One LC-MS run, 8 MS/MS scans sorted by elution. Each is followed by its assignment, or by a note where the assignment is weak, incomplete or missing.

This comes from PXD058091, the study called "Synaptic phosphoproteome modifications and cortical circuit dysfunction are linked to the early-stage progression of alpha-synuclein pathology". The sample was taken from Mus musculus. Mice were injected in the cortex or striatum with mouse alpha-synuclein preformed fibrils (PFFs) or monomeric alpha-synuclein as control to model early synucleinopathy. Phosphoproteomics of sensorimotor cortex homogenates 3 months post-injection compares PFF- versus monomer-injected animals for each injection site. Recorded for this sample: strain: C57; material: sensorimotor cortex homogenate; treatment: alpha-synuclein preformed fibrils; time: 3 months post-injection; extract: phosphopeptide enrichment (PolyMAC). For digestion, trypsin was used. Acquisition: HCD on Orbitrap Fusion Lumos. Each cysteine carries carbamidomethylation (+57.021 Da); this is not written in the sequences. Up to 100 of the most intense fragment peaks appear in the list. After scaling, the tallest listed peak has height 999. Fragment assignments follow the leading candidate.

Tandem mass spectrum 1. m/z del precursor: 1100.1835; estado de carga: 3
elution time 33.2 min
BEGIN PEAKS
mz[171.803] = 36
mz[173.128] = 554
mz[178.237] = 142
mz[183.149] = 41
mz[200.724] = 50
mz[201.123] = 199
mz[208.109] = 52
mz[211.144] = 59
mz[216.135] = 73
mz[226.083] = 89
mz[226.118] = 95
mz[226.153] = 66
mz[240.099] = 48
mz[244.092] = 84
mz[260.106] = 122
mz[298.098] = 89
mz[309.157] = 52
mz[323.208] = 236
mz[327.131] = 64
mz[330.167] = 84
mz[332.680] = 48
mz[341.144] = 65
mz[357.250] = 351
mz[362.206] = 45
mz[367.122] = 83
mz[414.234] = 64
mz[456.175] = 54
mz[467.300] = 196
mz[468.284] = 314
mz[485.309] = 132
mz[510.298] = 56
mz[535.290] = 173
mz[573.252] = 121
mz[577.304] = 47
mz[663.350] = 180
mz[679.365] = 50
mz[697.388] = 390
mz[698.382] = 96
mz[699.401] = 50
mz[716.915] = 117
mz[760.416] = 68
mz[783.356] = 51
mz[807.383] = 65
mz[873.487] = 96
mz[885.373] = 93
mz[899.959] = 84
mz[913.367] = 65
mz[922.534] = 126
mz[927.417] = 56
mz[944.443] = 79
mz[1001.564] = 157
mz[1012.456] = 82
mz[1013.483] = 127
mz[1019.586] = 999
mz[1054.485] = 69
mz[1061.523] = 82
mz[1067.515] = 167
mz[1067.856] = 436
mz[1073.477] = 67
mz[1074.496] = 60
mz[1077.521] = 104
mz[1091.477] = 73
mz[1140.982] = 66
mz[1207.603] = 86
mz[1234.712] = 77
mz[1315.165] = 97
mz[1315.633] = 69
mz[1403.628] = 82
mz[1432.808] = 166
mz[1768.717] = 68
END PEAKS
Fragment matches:
  357.250 y3
  485.309 y4
  697.388 y6
  922.534 y8
  1019.586 y9
  510.298 y9(2+)
  1234.712 y11
  1432.808 y13
  716.915 y13(2+)
  201.123 b2
  330.167 b3
  573.252 b5
  467.300 y4-18
  468.284 y4-17
  899.959 y16-98(2+)
  1207.603 y21-98(2+)
  173.128 a2
  1067.515 prec-98(3+)
  183.149 internal-PL-28
  211.144 internal-PL
  216.135 internal-SK
  226.083 internal-EN-18
  226.118 internal-QP
  226.153 internal-KP
  244.092 internal-EN
  298.098 internal-CH
  323.208 internal-KPP
  341.144 internal-PDQ
  414.234 internal-PTSK
  535.290 internal-PPKPD
  663.350 internal-PPKPDQ
  1067.856 prec-98(3+) iso1
Leading candidate: SLENETLNKEEDCHS(ph)PTSKPPKPDQPLK [85%]
Molecular formula: C136H221N38O53PS; Share of listed intensity explained: 68%; Cleavages seen: 10 of 27; Source protein: Eukaryotic translation initiation factor 4B (Eif4b, Q8BGD9); Residues: 445-472

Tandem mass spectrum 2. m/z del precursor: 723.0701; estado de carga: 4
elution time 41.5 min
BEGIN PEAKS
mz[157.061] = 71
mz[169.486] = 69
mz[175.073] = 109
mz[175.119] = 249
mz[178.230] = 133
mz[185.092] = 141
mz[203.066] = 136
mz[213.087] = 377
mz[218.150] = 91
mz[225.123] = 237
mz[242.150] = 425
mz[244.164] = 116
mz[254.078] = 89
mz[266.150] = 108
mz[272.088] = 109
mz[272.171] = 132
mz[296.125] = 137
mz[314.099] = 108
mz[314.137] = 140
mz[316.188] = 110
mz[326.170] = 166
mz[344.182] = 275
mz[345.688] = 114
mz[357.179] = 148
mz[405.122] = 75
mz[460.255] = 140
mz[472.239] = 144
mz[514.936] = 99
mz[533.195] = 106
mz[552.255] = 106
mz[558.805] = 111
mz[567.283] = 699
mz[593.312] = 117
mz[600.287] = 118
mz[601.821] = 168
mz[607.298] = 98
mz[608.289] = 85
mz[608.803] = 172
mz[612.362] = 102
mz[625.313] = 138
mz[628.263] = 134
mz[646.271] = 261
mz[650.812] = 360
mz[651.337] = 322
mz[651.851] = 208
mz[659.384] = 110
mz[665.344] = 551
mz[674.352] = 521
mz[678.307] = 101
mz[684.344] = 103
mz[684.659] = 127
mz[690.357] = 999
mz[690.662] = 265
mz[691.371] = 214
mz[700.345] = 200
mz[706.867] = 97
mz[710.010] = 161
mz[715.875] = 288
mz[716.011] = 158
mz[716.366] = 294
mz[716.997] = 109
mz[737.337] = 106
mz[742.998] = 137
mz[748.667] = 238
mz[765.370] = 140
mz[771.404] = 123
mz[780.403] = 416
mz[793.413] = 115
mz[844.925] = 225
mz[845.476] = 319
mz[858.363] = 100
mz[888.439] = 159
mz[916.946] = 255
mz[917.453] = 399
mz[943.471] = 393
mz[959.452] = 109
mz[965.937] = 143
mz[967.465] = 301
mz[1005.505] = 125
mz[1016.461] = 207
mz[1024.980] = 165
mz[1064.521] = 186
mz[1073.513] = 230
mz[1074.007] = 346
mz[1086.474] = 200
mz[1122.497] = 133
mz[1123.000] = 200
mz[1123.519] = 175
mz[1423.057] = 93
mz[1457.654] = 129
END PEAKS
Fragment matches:
  175.119 y1
  272.171 y2
  593.312 y5
  345.688 y6(2+)
  607.298 y10(2+)
  650.812 y11(2+)
  700.345 y12(2+)
  965.937 y17(2+)
  1016.461 y18(2+)
  1122.497 y20(2+)
  748.667 y20(3+)
  242.150 b2
  357.179 b3
  646.271 b6
  601.821 y11-98(2+)
  715.875 y13-98(2+)
  780.403 y14-98(2+)
  844.925 y15-98(2+)
  888.439 y16-98(2+)
  916.946 y17-98(2+)
  967.465 y18-98(2+)
  1024.980 y19-98(2+)
  1073.513 y20-98(2+)
  225.123 b2-17
  628.263 b6-18
  296.125 internal-PDT-18
  314.137 internal-PDT
  405.122 internal-DSSD
  917.453 y17-98(2+) iso1
  1074.007 y20-98(2+) iso1
  1123.000 y20(2+) iso1
Leading candidate: LQDSSDPDTGSEEEVSSRLS(ph)PPHSPR [75%] or LQDSSDPDTGSEEEVSS(ph)RLSPPHSPR [20%]
Source protein: Rho guanine nucleotide exchange factor 2 (Arhgef2, Q60875); Residues: 936-961

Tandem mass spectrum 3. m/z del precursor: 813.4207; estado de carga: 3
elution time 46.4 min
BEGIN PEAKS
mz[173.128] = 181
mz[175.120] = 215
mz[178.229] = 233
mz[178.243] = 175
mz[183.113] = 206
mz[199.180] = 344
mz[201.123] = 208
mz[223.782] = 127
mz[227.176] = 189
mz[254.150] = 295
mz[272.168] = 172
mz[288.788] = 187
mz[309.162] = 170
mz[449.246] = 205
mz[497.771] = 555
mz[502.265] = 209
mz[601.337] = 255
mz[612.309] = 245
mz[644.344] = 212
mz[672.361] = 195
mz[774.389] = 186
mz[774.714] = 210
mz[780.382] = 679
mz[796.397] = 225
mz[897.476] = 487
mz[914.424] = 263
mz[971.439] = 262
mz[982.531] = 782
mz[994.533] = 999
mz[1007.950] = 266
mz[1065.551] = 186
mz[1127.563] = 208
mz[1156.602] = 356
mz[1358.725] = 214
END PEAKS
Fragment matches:
  502.265 y5
  601.337 y6
  672.361 y7
  897.476 y9
  449.246 y9(2+)
  994.533 y10
  497.771 y10(2+)
  1065.551 y11
  1358.725 y14
  201.123 b2
  183.113 b2-18
  254.150 b3-18
  982.531 b10-98
  173.128 a2
Leading candidate: LSAVS(ph)SRPTTPPVAPPQAVSGPNK [30%] or LSAVSSRPTT(ph)PPVAPPQAVSGPNK [25%] or LSAVSS(ph)RPTTPPVAPPQAVSGPNK [15%] or LSAVSSRPT(ph)TPPVAPPQAVSGPNK [10%]
Source protein: Transcription initiation factor TFIID subunit 9B (Taf9b, Q6NZA9); Residues: 146-169

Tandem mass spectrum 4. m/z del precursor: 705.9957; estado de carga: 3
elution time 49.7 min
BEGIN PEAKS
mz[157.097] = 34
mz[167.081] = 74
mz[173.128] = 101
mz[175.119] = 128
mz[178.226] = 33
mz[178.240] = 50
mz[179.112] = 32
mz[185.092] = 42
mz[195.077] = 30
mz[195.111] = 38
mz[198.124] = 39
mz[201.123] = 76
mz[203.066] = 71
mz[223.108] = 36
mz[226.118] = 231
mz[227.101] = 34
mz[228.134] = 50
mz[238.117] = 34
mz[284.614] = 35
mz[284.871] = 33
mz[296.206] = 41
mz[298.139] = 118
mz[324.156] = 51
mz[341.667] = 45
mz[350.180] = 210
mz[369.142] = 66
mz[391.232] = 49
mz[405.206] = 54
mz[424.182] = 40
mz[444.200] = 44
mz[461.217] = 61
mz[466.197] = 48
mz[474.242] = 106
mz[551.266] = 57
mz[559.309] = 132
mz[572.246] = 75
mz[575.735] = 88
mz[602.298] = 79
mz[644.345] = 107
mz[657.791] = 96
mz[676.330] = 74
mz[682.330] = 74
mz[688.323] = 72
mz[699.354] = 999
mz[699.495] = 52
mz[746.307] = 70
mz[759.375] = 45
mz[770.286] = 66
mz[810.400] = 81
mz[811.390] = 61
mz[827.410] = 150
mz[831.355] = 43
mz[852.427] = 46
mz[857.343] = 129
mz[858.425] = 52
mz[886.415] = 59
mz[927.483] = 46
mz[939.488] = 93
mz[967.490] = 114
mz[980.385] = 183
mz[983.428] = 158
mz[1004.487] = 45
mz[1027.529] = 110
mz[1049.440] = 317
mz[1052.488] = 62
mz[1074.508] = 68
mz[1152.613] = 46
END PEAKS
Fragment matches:
  175.119 y1
  474.242 y4
  602.298 y5
  699.354 y6
  350.180 y6(2+)
  827.410 y7
  1027.529 y9
  203.066 b2
  682.330 y6-17
  341.667 y6-17(2+)
  298.139 b3-18
Leading candidate: DSLPSDS(ph)PPITVQPQANNR [75%] or DSLPS(ph)DSPPITVQPQANNR [10%]
Source protein: Late secretory pathway protein AVL9 homolog (Avl9, Q80U56); Residues: 362-380

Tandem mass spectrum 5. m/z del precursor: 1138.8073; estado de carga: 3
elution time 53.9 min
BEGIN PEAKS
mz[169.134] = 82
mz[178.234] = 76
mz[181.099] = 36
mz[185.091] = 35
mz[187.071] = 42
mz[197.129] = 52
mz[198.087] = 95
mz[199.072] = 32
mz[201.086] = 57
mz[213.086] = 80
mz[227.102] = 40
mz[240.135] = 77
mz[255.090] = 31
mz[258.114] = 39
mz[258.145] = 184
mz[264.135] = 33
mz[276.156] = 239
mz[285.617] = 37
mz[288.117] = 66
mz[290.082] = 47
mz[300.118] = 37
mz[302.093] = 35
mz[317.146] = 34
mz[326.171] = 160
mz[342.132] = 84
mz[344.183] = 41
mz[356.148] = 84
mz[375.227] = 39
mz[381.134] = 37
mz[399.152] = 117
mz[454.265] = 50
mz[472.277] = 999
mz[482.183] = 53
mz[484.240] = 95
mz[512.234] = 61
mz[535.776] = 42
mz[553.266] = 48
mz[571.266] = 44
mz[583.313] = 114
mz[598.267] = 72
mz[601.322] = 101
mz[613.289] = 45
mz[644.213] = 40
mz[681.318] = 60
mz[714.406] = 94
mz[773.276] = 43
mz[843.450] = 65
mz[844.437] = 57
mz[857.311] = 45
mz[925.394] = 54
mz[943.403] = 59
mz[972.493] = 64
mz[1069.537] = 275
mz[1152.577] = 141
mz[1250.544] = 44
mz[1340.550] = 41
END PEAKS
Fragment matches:
  276.156 y2
  375.227 y3
  472.277 y4
  601.322 y5
  714.406 y6
  843.450 y7
  972.493 y8
  1069.537 y9
  943.403 b10
  258.145 y2-18
  454.265 y4-18
  583.313 y5-18
  1152.577 y10-98
  198.087 b3-18
  925.394 b10-18
  169.134 internal-PV-28
  185.091 internal-SP
  187.071 internal-EG
  197.129 internal-PV
  201.086 internal-AE
  213.086 internal-PD
  227.102 internal-PE
  288.117 internal-SAE
  290.082 internal-EC
  300.118 internal-SPD
  326.171 internal-EPV
  342.132 internal-PDE
  356.148 internal-PEE
  399.152 internal-PDEG
  512.234 internal-PDEGI
  613.289 internal-PDEGIT
Leading candidate: GSAESPDEGITTTEGEGECEQT(ph)PEELEPVEK [90%]
Molecular formula: C135H213N34O65PS; Share of listed intensity explained: 75%; Cleavages seen: 9 of 30; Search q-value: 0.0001; Source protein: Microtubule-associated protein 1B (Map1b, P14873); Residues: 884-914

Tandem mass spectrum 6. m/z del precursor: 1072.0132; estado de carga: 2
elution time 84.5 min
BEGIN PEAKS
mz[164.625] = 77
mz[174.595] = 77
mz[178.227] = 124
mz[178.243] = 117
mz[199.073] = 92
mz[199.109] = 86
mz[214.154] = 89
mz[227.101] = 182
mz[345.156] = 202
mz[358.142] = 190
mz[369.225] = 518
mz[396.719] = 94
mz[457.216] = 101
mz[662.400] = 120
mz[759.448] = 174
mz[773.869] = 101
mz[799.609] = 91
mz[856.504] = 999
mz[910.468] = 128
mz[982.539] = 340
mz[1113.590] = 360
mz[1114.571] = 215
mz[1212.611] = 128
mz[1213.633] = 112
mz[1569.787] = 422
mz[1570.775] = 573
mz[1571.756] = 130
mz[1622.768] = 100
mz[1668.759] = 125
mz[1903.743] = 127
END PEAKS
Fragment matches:
  369.225 y3
  662.400 y6
  759.448 y7
  856.504 y8
  982.539 y10-98
  1113.590 y11-98
  1569.787 y15-98
  345.156 b3-18
  199.109 internal-PE-28
  227.101 internal-PE
  358.142 internal-PEM
Leading candidate: FSQLPEMVMGS(ph)PPPPVPPR [90%]
Molecular formula: C94H148N23O28PS2; Share of listed intensity explained: 58%; Cleavages seen: 4 of 18

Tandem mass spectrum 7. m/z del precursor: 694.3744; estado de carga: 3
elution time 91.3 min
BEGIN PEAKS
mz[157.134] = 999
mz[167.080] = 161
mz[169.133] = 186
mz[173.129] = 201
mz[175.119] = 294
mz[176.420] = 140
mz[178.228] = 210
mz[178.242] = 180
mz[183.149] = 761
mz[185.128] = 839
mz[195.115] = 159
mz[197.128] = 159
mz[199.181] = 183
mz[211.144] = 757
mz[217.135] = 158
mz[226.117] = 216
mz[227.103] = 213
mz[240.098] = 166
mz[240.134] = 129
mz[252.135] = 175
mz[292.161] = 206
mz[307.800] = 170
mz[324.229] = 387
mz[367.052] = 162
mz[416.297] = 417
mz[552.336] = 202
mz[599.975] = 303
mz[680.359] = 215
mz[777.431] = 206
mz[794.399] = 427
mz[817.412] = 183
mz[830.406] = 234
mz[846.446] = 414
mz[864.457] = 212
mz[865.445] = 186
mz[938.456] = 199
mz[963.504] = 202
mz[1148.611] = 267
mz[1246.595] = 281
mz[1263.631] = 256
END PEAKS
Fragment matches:
  175.119 y1
  416.297 y3
  1246.595 y10
  794.399 y13(2+)
  599.975 y15(3+)
  185.128 b2
  777.431 y6-98
  864.457 y7-98
  1148.611 y10-98
  1263.631 y11-98
  157.134 a2
  324.229 internal-PIL
  552.336 internal-PILLD
Leading candidate: AIVPILLDANVST(ph)YDKIR [65%] or AIVPILLDANVS(ph)TYDKIR [25%]
Source protein: Syntaxin-binding protein 1 (Stxbp1, O08599); Residues: 389-406

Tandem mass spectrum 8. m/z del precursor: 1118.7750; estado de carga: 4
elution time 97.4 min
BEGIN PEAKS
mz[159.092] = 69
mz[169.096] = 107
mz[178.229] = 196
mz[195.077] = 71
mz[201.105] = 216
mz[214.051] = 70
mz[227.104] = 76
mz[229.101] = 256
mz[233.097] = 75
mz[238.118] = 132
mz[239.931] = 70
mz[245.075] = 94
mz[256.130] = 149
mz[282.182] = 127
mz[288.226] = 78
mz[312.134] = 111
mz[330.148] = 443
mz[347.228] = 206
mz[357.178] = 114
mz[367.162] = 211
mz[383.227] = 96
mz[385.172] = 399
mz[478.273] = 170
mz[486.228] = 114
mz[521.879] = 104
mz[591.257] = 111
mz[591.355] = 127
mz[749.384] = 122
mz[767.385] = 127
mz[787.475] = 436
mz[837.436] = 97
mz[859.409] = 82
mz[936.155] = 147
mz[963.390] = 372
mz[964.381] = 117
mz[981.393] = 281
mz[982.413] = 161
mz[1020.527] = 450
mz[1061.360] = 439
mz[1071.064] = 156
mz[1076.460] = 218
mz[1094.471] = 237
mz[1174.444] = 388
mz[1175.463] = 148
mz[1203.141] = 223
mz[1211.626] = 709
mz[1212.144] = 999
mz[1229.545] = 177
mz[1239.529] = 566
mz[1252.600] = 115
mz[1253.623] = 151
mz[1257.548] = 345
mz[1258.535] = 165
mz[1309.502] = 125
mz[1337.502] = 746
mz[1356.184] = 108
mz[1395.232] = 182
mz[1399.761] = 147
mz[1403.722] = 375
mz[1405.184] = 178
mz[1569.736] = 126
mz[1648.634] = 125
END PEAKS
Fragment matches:
  347.228 y3
  478.273 y4
  591.355 y5
  787.475 y7
  1399.761 y13
  1020.527 y18(2+)
  1071.064 y19(2+)
  1211.626 y22(2+)
  1403.722 y26(2+)
  936.155 y26(3+)
  1061.360 b8
  1174.444 b9
  1337.502 b10
  1203.141 y22-17(2+)
  1395.232 y26-17(2+)
  591.257 b5-98
  963.390 b8-98
  1076.460 b9-98
  1239.529 b10-98
  1648.634 b13-18
  1309.502 a10
  169.096 internal-PA
  201.105 internal-PM-28
  227.104 internal-EP
  229.101 internal-PM
  233.097 internal-MT
  238.118 internal-TPG-18
  245.075 internal-ED
  256.130 internal-TPG
  282.182 internal-PAL
  330.148 internal-PMT
  357.178 internal-TPGT
  383.227 internal-PALT
  385.172 internal-PGTE
  159.092 imm W
Leading candidate: RSDS(ph)YQEDIYPMTPGTEPALTPDEWLGGINRDPVLMSLK [50%] or RS(ph)DSYQEDIYPMTPGTEPALTPDEWLGGINRDPVLMSLK [35%]
Source protein: Coronin-2B (Coro2b, Q8BH44); Residues: 360-398